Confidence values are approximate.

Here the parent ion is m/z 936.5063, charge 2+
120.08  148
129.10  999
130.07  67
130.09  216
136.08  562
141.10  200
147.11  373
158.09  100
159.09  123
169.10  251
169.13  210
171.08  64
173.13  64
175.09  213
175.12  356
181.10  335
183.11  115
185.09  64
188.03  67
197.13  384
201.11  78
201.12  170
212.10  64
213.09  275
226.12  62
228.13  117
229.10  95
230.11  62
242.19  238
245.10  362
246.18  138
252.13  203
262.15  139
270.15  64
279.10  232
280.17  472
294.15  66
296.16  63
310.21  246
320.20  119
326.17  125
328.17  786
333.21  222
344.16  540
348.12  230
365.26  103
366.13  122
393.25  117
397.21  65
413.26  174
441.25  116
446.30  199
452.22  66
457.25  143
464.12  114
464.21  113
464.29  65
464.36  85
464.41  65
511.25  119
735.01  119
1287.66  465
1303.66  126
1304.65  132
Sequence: MPVIKPDIANW[Dioxidation]ELSVK
Chance of being right: 80%
Observed mass: 1870.998 Da
Explained peaks: y1-H2O (129.10), y1-NH3 (130.09), y1 (147.11), imm W (159.09), a2 (201.11), b2 (229.10), y2 (246.18), b3 (328.17), y3 (333.21), a4 (413.26), b4 (441.25), y4 (446.30), y11 (1303.66)

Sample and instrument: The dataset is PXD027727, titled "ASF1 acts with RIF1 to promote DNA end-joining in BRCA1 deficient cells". Species sampled: Homo sapiens. Experimental condition: strain: HEK293T; material: cells; genotype: overexpression of SFB-tagged ASF1B; treatment: bait: SFB-ASF1B; extract: tandem affinity purification. Protein digestion was performed with trypsin. Tandem mass spectra were obtained on Q Exactive HF by means of HCD fragmentation.